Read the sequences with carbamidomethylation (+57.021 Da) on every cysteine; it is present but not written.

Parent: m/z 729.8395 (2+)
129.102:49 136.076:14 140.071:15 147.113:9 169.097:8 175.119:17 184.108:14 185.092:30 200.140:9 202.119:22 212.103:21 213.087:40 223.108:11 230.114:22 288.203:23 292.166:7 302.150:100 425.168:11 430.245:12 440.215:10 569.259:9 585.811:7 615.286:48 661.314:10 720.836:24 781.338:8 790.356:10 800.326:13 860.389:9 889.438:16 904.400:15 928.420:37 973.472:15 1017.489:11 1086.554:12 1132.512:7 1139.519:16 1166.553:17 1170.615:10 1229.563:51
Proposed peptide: QTPDLNECAKPW 99%
Modifications: only the fixed ones
Chemical formula: C63H95N17O21S
Calculated mass: 1457.6609 Da
Matched intensity: 58%
Cleavages seen: 8 of 11
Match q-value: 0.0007
Measured neutral mass: 1457.664 Da
Order not fixed by the main ion series: Q1-T2, C8-A9, P11-W12
Labelled peaks:
129.102 49 ?
136.076 14 ?
140.071 15 ?
147.113 9 ?
169.097 8 ?
175.119 17 ?
184.108 14 ?
185.092 30 ?
200.140 9 int AK
202.119 22 a2
212.103 21 b2-H2O
213.087 40 b2-NH3
223.108 11 ?
230.114 22 b2
288.203 23 ?
292.166 7 ?
302.150 100 y2
425.168 11 b4-NH3
430.245 12 y3
440.215 10 int PDLN
569.259 9 int PDLNE
585.811 7 ?
615.286 48 y10^2
661.314 10 y5
720.836 24 prec-H2O^2
781.338 8 b7-NH3
790.356 10 y6
800.326 13 ?
860.389 9 ?
889.438 16 ?
904.400 15 y7
928.420 37 ?
973.472 15 ?
1017.489 11 y8
1086.554 12 ?
1132.512 7 y9
1139.519 16 b10-H2O
1166.553 17 ?
1170.615 10 ?
1229.563 51 y10

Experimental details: Sample from Cricetulus griseus. The sample: strain: CHO-K1GS (non-antibody producing); material: cell pellet; medium: CD FortiCHO with 4 mM L-glutamine; treatment: cycloheximide before harvest; dose: 100 µg/ml for 5 min; time: 96 h (exponential phase). Protein cleavage by trypsin. Run on Orbitrap Eclipse, fragmented with HCD.